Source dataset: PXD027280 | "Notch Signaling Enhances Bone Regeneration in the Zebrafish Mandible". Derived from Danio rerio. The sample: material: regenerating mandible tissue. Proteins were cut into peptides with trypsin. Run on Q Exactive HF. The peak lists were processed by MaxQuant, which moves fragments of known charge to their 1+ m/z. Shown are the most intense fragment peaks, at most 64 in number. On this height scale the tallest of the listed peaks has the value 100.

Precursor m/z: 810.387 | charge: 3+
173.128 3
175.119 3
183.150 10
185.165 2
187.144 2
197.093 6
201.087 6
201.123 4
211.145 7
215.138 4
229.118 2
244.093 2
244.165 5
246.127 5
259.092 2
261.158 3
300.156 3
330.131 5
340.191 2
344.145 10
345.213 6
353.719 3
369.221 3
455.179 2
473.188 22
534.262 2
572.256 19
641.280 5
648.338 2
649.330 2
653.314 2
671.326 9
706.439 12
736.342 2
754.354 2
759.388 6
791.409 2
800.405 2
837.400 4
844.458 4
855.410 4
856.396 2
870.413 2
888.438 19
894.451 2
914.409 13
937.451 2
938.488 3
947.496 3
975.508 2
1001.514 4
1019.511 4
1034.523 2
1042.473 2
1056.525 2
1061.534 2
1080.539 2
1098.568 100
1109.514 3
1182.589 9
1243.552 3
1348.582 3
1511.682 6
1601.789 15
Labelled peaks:
173.128  int(SI-CO)
183.150  int(IP-CO)
187.144  int(IT-CO)
197.093  b2-H2O
201.087  int(AE)
201.123  int(SI)
211.145  int(IP)
215.138  int(IT)
229.118  int(EV)
244.093  int(NE)
244.165  y2
259.092  int(EE)
300.156  int(IEG)
330.131  int(AEE)
344.145  b3
345.213  y3
455.179  b4-H2O
473.188  b4
572.256  b5
641.280  int(PIEGED)
653.314  b6-H2O
671.326  b6
759.388  y7
870.413  y8-H2O
888.438  y8
914.409  b8
1001.514  y9
1098.568  y10
Call: (+42.01)-TAEEVVNEGC(+57.02)SIPIEGEDITPK (prob. 0.99)
Modified residues: acetylation on the N-terminus and carbamidomethylation on C10 | Intensity explained: 69% | Cleavages seen: 11 of 21 | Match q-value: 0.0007 | Stretches of unproven order: T1-E3, N7-E8, G9-I12, G16-I19, P21-K22